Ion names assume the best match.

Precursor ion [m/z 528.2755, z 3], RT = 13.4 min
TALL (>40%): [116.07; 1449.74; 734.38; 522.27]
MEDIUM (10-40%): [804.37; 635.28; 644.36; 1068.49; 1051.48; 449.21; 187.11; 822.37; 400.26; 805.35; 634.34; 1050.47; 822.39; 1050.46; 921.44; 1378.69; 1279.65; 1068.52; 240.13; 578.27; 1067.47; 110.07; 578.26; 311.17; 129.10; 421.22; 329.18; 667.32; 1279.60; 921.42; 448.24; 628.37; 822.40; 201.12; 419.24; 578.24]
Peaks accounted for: y1 at 116.07; y2 at 187.11; y6 at 644.36; b3 at 329.18; b10 at 1068.49; b14 2+ at 734.38; b3-H2O at 311.17; b4-H2O at 448.24; b4-NH3 at 449.21; b5-NH3 at 578.26; b6-NH3 at 635.28; b8-H2O at 822.37; b9-H2O at 921.44; b10-H2O at 1050.47; b10-NH3 at 1051.48; b12-H2O at 1279.65; b13-H2O at 1378.69; b14-H2O at 1449.74; precursor-H2O 3+ at 522.27; internal VT at 201.12; internal KTVA at 400.26; Imm-H at 110.07
Peptide: QVTHEGSTVEKTVAP, probability 90%
Precursor error: +3.0 ppm
Intensity explained: 69%
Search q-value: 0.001

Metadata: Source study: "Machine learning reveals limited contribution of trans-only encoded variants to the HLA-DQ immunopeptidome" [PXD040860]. The biological material was derived from Homo sapiens. Sample conditions: run type: fraction series; strain: IHW09043; material: HLA-homozygous B lymphoblastoid cells; medium: RPMI with 15% fetal bovine serum and sodium pyruvate; extract: HLA-DQ-bound peptides (SPVL3 antibody affinity eluate); fraction: RP-HPLC fraction 17. A protease was not used on the sample before the peptides were measured. The mass spectrometer used for acquisition was TripleTOF 5600.